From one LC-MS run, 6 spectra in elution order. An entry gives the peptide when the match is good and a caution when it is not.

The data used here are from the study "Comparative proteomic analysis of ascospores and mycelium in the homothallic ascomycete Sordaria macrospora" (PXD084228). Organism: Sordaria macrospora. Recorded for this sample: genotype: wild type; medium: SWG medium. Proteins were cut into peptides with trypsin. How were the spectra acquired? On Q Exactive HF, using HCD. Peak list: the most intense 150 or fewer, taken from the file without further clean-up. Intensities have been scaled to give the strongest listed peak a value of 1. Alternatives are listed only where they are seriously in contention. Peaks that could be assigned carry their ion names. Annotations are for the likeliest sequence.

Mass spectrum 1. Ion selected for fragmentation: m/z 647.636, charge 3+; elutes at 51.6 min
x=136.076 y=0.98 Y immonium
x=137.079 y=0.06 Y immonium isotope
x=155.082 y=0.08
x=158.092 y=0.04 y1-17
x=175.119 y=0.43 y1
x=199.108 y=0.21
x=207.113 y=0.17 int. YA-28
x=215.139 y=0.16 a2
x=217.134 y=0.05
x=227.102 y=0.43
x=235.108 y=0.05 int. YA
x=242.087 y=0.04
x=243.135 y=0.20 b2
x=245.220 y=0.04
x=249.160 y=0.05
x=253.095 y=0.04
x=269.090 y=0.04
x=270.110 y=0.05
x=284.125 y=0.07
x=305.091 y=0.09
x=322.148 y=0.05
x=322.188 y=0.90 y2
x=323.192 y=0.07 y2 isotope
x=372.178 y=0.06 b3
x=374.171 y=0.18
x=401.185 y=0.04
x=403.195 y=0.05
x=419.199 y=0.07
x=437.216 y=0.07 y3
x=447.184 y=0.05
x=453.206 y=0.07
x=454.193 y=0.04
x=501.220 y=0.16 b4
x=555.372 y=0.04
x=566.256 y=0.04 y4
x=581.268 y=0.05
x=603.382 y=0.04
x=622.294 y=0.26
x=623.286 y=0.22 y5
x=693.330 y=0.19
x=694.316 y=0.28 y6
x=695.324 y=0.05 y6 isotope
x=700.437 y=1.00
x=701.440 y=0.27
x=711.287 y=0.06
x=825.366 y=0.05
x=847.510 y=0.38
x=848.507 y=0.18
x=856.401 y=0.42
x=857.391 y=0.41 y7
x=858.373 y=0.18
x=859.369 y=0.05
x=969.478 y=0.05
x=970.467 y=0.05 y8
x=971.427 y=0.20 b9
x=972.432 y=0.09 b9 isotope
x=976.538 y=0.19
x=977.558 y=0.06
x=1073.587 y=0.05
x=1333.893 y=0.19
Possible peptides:
1. IEEELGDNAIYAGEN[Deamidated]FR, 0.99
Calculated mass: 1939.8800 Da; Bond coverage: 11 of 16; From protein: Enolase (SMACR_00379, A0A8S8ZQ61); Location: 417-433

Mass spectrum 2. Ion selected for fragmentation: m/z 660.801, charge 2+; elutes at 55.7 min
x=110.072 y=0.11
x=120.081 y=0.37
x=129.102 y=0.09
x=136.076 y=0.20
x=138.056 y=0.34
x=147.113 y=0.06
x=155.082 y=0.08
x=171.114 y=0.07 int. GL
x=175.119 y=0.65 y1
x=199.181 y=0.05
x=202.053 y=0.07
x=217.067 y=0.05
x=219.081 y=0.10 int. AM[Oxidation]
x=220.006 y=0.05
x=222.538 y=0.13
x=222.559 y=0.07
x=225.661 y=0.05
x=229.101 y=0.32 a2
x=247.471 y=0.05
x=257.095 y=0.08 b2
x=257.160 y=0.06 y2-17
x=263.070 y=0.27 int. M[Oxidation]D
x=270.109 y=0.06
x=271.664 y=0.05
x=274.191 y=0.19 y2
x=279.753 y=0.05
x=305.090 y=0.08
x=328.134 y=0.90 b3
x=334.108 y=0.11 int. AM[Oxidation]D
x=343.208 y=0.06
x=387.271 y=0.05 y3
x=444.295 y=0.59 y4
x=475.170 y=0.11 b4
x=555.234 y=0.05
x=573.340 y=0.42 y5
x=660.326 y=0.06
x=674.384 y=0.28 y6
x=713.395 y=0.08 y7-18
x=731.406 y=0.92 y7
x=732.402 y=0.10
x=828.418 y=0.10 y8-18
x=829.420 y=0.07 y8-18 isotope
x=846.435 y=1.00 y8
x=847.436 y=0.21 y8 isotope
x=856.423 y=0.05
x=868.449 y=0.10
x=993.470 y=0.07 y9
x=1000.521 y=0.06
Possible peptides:
1. C[Pyro-carbamidomethyl]IAM[Oxidation]DGTEGLVR, 0.75

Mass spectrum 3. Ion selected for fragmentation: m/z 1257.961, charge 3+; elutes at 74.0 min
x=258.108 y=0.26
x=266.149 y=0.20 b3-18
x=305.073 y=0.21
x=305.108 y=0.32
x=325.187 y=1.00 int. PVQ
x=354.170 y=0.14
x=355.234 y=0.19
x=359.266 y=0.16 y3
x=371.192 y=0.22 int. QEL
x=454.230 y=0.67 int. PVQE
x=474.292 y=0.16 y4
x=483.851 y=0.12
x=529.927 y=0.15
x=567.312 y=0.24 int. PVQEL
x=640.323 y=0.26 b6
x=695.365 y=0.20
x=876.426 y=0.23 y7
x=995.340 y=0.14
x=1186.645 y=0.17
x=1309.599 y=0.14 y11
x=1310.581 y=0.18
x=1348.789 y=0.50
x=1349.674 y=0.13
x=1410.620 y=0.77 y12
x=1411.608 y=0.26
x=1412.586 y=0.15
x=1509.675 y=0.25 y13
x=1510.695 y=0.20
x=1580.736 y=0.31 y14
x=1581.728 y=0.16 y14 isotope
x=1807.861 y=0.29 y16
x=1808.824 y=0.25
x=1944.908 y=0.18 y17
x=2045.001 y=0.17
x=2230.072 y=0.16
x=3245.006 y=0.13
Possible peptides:
1. VSPVQELQMTTVLDANVHNLAVTGNFDNC[Carbamidomethyl]QDIVK as its M+2 isotope, 0.75
2. VSPVQELQMTTVLDAN[Deamidated]VHNLAVTGNFDNC[Carbamidomethyl]QDIVK as its M+1 isotope, 0.10
From protein: Threonine synthase (SMACR_08873, A0A8S8ZFR0); Location: 198-231

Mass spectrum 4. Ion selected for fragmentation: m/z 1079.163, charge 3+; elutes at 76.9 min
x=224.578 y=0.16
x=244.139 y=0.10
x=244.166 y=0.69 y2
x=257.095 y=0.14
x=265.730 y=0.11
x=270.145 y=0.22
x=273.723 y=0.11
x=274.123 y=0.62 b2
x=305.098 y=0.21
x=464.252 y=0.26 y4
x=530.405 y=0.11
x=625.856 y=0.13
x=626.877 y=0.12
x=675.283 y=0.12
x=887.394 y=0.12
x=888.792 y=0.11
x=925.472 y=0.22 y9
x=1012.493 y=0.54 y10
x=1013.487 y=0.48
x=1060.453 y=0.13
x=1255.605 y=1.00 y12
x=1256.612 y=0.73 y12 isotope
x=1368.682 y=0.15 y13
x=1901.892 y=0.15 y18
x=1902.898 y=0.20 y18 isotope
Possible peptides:
1. LC[Carbamidomethyl]SAEDMLQHFPN[Deamidated]GTYIGWSGFTGVGYPK as its M+2 isotope, 0.90
Calculated mass: 3232.4634 Da; Bond coverage: 8 of 28; From protein: Acetyl-CoA hydrolase (SMACR_09176, A0A8S8ZFY2); Location: 23-51

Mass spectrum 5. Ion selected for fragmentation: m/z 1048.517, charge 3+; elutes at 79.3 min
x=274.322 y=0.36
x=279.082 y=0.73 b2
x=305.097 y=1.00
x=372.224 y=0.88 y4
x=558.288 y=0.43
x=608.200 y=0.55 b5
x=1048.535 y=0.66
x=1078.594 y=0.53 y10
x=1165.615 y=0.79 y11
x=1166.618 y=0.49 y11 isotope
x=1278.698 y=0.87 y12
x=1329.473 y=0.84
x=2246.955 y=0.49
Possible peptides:
1. M[Oxidation]MVDDIGDVTVTNDGATILSLLDVEHPAGK as its M+1 isotope, 0.30
2. MM[Oxidation]VDDIGDVTVTNDGATILSLLDVEHPAGK as its M+1 isotope, 0.25
3. M[Oxidation]MVDDIGDVTVTN[Deamidated]DGATILSLLDVEHPAGK, 0.05

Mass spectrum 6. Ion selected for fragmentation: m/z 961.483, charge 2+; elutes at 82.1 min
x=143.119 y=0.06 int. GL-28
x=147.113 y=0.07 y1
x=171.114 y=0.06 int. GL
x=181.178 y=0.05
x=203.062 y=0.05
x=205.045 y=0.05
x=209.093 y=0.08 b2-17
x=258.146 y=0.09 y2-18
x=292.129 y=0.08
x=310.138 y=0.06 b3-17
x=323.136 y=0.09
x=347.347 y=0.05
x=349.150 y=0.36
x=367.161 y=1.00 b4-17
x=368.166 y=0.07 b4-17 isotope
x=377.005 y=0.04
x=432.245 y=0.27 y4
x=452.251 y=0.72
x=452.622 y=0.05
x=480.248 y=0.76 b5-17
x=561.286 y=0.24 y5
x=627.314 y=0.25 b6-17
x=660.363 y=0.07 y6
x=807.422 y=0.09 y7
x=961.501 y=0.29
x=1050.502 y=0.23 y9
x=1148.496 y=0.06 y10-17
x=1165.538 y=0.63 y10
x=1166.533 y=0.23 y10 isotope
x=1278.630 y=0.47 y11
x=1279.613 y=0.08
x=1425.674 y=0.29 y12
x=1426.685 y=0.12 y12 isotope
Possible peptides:
1. QPTGLFIN[Deamidated]NEFVEGVEK, 0.95
Calculated mass: 1920.9469 Da; Bond coverage: 9 of 16; From protein: Aldehyde dehydrogenase (SMACR_08869, A0A8S8ZEQ2); Location: 19-35